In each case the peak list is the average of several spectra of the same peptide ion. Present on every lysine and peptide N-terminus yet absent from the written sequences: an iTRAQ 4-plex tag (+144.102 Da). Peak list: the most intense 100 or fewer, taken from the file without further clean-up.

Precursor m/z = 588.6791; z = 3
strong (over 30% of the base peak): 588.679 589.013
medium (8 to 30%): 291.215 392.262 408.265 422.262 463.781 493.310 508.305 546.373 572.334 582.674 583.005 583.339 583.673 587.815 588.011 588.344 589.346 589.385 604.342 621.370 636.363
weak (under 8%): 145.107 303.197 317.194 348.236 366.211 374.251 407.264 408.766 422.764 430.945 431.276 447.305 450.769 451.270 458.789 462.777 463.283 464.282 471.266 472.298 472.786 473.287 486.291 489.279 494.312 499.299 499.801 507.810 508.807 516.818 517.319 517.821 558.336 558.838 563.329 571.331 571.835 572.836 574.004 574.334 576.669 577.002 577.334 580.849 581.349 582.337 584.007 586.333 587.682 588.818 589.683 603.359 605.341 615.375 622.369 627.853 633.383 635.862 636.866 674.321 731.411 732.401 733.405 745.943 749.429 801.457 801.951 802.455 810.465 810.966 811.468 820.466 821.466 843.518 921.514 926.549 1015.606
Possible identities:
1. ESKPLTAQQTTK: 99%
Monoisotopic mass: 1763.0154 Da | Bond coverage: 9 of 11 | Residues the ladder does not order: S2-K3, P4-L5
Annotated peaks: {"291.215": "y1", "392.262": "y2", "493.310": "y3", "621.370": "y4", "749.429": "y5", "820.466": "y6", "921.514": "y7", "745.943": "y11++", "633.383": "b3", "317.194": "b3++", "843.518": "b5", "422.262": "b5++", "472.786": "b6++", "1015.606": "b7", "508.305": "b7++", "572.334": "b8++", "636.363": "b9++", "374.251": "y2-H2O", "603.359": "y4-H2O", "604.342": "y4-NH3", "731.411": "y5-H2O", "732.401": "y5-NH3", "366.211": "y5-H2O++", "615.375": "b3-H2O", "926.549": "b6-H2O", "463.781": "b6-H2O++", "499.299": "b7-H2O++", "563.329": "b8-H2O++", "627.853": "b9-NH3++", "582.674": "precursor-H2O+++", "583.005": "precursor-NH3+++", "588.679": "precursor+++", "145.107": "cleaved tag", "422.764": "b5++ 13C", "464.282": "b6-H2O++ 13C", "473.287": "b6++ 13C", "494.312": "y3 13C", "499.801": "b7-H2O++ 13C", "508.807": "b7++ 13C", "572.836": "b8++ 13C", "583.339": "precursor-NH3+++ 13C", "583.673": "precursor-NH3+++ 13C2", "584.007": "precursor-NH3+++ 13C3", "589.013": "precursor+++ 13C", "589.346": "precursor+++ 13C2", "589.683": "precursor+++ 13C3", "605.341": "y4-NH3 13C", "622.369": "y4 13C", "636.866": "b9++ 13C", "733.405": "y5-NH3 13C", "821.466": "y6 13C"}

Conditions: Species sampled: Plasmodium falciparum. The peptide ions were fragmented by HCD.